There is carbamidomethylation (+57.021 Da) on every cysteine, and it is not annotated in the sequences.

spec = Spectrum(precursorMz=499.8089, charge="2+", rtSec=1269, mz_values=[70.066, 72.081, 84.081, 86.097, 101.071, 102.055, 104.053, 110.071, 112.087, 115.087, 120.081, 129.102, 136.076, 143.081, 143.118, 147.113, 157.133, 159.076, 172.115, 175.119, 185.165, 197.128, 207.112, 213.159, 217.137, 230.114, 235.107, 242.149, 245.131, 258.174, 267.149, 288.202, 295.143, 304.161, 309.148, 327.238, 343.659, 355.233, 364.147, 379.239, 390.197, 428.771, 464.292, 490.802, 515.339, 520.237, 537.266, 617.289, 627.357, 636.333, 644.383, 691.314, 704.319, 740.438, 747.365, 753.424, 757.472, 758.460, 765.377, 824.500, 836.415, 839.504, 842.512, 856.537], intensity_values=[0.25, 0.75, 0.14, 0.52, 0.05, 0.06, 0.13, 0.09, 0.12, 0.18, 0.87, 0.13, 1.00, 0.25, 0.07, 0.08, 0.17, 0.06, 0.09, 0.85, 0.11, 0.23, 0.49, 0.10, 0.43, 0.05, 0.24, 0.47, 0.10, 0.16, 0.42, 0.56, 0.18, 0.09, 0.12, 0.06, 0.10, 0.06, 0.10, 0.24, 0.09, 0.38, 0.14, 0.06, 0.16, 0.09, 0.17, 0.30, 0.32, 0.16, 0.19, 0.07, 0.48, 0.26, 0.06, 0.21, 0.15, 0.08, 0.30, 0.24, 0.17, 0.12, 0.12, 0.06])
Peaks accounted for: 175.119: y_1, 515.339: y_4, 258.174: y_4^2, 644.383: y_5, 757.472: y_6, 379.239: y_6^2, 856.537: y_7, 428.771: y_7^2, 464.292: y_8^2, 143.081: b_2, 242.149: b_3, 355.233: b_4, 824.500: b_8, 627.357: y_5-NH3, 740.438: y_6-NH3, 839.504: y_7-NH3, 115.087: a_2, 327.238: a_4, 490.802: prec-H2O^2, 72.081: imm(V), 86.097: imm(L/I), 102.055: imm(E), 112.087: imm(R-NH3)
Leading candidate: AAVIEALRR (almost certain)
Modifications: none
Calculated monoisotopic mass: 997.6033 Da
Error: -0.0 ppm
Intensity explained: 40%
Bond coverage: 6 of 8
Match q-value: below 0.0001
Organism: Nezara viridula
Observed mass: 997.603 Da
Residues whose order the peaks leave open: A6-R8

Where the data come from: Sample organism: Nezara viridula. Experimental condition: material: salivary glands; sex and stage: mature female; extract: soluble protein extract, trypsin digest. The protein sample was treated with trypsin for digestion. Measurements were performed with Q Exactive Plus as the instrument.